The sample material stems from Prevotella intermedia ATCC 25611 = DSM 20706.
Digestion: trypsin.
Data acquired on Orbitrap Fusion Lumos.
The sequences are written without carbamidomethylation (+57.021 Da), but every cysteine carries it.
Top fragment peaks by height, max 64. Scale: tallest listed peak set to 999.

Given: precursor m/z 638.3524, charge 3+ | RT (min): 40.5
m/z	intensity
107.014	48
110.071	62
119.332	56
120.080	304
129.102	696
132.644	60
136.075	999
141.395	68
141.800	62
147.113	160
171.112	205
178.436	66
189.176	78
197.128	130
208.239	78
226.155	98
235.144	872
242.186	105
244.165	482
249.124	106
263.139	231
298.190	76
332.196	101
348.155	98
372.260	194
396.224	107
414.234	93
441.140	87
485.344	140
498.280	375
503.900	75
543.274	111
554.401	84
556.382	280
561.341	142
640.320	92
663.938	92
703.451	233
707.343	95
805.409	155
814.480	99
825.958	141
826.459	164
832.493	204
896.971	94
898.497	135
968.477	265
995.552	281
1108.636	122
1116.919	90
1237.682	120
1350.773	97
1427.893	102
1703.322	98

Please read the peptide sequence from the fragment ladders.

Converting the precursor at m/z 638.3524 (3+) to neutral mass gives 1912.035 Da.

The y-ion series, read from the C-terminus, with a start of 19.018 (water plus a proton):
y1 147.113: +128.095 = K
y2 244.165: +97.052 = P
y3 372.260: +128.095 = K
y4 485.344: +113.084 = L/I
y5 556.382: +71.038 = A
y6 703.451: +147.069 = F
y7 832.493: +129.042 = E
y9 1108.636: +276.143 = possibly L/I + Y
y10 1237.682: +129.046 = E
y11 1350.773: +113.091 = L/I
Going from the last y ion to the whole peptide (MH+): 562.27 = an unread stretch

b series (read from the N-terminus; start 1.007, a proton):
b2 263.139: +262.132 = possibly V + Y
b ion 805.409: +542.270 = an unread stretch
b ion 968.477: +163.068 = Y

From b 263.139, y 1350.773 and the neutral mass: 300.14 = possibly H + Y, or N + W
From b 968.477, y 832.493 and the neutral mass: 113.08 = L/I

The steps fix [gap 262.132][gap 300.14]LEYLEFALKPK, where a mass stands for residues that they leave open. Read L as L or I.

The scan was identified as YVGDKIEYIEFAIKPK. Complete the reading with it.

YV accounts for the 262.132 gap (calc. 262.132).
GDK accounts for the 300.14 gap (calc. 300.143).
Peptide mass: 1912.035 Da (calculated).

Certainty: near certain
Peak identities:
| m/z | ion |
|---|---|
| 120.080 | imm(F) |
| 129.102 | y1-H2O |
| 136.075 | imm(Y) |
| 147.113 | y1 |
| 226.155 | y2-H2O |
| 235.144 | a2 |
| 242.186 | internal-KI |
| 244.165 | y2 |
| 263.139 | b2 |
| 332.196 | internal-FAI |
| 348.155 | internal-EFA |
| 372.260 | y3 |
| 414.234 | internal-GDKI |
| 485.344 | y4 |
| 556.382 | y5 |
| 703.451 | y6 |
| 805.409 | b7 |
| 814.480 | y7-H2O |
| 825.958 | y14²⁺ |
| 826.459 | y14²⁺ isotope |
| 832.493 | y7 |
| 968.477 | b8 |
| 1108.636 | y9 |
| 1237.682 | y10 |
| 1350.773 | y11 |